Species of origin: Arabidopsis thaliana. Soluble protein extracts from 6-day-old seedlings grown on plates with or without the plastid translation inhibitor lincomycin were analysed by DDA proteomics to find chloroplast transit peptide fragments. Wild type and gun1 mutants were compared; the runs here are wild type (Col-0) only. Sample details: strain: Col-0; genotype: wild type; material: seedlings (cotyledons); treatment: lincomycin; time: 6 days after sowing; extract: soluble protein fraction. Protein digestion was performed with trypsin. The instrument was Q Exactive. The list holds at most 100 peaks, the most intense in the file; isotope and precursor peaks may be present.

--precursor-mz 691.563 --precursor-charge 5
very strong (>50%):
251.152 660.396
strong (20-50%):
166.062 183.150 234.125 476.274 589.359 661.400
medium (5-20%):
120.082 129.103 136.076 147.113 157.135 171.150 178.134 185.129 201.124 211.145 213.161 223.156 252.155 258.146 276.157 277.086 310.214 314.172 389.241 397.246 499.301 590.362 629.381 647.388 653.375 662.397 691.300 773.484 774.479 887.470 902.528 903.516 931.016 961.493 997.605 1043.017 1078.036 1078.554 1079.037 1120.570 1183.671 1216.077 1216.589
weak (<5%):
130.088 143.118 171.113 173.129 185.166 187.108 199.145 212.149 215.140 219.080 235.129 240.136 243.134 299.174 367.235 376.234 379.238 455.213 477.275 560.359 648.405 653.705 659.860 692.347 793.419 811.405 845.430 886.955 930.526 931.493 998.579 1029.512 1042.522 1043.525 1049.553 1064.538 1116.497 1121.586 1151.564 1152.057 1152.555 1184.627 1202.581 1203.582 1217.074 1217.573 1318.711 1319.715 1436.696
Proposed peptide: LHPIVSPISEFEHAEKGDALYAM[Oxidation]ELALSLEK
Match probability: 99%
Molecular formula: C156H245N37O49S
Calculated monoisotopic mass: 3452.7538 Da
Assigned peaks:
| m/z | ion |
|---|---|
| 147.113 | y1+ |
| 276.157 | y2+ |
| 389.241 | y3+ |
| 476.274 | y4+ |
| 589.359 | y5+ |
| 660.396 | y6+ |
| 773.484 | y7+ |
| 902.528 | y8+ |
| 1049.553 | y9+ |
| 251.152 | b2+ |
| 560.359 | b5+ |
| 647.388 | b6+ |
| 1029.512 | b19++ |
| 129.103 | y1-H2O+ |
| 130.088 | y1-NH3+ |
| 258.146 | y2-H2O+ |
| 811.405 | y15-H2O++ |
| 629.381 | b6-H2O+ |
| 223.156 | a2+ |
| 157.135 | int AL-CO |
| 173.129 | int IS-CO |
| 183.150 | int PI-CO |
| 185.129 | int AL |
| 185.166 | int IV-CO |
| 187.108 | int VS |
| 201.124 | int IS |
| 211.145 | int PI |
| 213.161 | int IV |
| 215.140 | int EL-CO |
| 219.080 | int AM[Oxidation] |
| 243.134 | int EL |
| 277.086 | int M[Oxidation]E |
| 310.214 | int PIV |
| 314.172 | int ELA |
| 397.246 | int PIVS |
| 120.082 | F immonium |
| 136.076 | Y immonium |
| 212.149 | int PI M+1 |
| 252.155 | b2+ M+1 |
| 477.275 | y4+ M+1 |
| 590.362 | y5+ M+1 |
| 661.400 | y6+ M+1 |